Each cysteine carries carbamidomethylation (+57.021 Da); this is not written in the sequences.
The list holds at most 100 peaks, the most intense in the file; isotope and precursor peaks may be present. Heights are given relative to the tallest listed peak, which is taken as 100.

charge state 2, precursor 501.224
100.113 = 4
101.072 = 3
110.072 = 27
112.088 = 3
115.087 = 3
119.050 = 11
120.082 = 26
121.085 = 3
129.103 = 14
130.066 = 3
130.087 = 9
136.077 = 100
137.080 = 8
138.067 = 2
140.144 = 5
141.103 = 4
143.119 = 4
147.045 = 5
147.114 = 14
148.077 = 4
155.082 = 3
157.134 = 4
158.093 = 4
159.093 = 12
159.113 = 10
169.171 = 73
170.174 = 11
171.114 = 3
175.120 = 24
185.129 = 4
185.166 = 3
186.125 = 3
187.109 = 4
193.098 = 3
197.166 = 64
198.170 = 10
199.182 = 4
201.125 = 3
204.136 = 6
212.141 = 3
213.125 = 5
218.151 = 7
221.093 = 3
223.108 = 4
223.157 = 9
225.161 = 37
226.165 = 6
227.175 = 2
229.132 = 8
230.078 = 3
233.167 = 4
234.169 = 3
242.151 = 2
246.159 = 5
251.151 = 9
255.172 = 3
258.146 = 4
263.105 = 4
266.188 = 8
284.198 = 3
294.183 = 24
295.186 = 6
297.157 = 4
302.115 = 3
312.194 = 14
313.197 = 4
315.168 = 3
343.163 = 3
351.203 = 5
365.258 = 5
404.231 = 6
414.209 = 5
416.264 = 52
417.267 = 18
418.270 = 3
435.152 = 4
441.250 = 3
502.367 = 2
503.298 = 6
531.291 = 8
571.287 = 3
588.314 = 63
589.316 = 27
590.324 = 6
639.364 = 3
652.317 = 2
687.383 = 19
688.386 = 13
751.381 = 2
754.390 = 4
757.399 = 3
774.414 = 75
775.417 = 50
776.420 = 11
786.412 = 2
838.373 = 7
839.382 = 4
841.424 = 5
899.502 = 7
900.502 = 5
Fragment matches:
| m/z | ion |
|---|---|
| 147.114 | y1 |
| 218.151 | y2 |
| 404.231 | y3 |
| 838.373 | y7 |
| 221.093 | b2 |
| 129.103 | y1-H2O |
| 130.087 | y1-NH3 |
| 201.125 | y2-NH3 |
| 193.098 | a2 |
| 435.152 | internal GDFD |
| 120.082 | Imm-F |
| 136.077 | Imm-Y |
| 159.093 | Imm-W |
| 121.085 | Imm-F isotope |
| 137.080 | Imm-Y isotope |
| 839.382 | y7 isotope |
Top hit: YGDFDWAK [99%]
Elemental formula: C48H60N10O14; Monoisotopic mass: 1000.4290 Da; Share of listed intensity explained: 20%; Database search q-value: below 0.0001; Species: Candida albicans

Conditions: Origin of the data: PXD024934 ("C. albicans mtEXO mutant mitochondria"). Organism(s): Candida albicans. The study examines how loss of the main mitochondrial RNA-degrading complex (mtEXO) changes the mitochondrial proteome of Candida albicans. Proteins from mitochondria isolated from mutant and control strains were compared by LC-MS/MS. Enzyme: trypsin. Which instrument and fragmentation? LTQ Orbitrap Elite and HCD.